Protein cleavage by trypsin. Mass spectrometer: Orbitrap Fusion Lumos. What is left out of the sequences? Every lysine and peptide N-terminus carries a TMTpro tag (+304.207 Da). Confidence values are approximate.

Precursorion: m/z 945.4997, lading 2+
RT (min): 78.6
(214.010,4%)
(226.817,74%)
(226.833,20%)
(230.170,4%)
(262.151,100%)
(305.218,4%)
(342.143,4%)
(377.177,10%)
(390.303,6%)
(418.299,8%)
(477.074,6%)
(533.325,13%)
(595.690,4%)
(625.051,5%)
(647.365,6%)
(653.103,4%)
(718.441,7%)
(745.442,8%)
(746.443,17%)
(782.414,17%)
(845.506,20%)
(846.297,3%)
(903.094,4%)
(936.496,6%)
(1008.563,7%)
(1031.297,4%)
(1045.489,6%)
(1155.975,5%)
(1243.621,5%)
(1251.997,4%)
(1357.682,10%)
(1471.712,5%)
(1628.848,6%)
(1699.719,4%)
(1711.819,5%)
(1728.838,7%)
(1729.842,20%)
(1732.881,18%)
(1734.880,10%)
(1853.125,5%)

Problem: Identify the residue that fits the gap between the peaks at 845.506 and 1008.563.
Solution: Between the peaks lies a gap of 163.057, matching tyrosine (Y), for which the residue mass is 163.063.

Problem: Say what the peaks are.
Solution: 262.151 y2 | 377.177 y3 | 1045.489 y9 | 1243.621 y11 | 1357.682 y12 | 418.299 b1 | 533.325 b2 | 647.365 b3 | 746.443 b4 | 845.506 b5 | 1008.563 b6 | 1628.848 b12 | 390.303 a1 | 718.441 a4 | 936.496 precursor-H2O²⁺

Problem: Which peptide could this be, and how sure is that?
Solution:
- LDNVVYTLGYAN(+0.98)SR (near certain)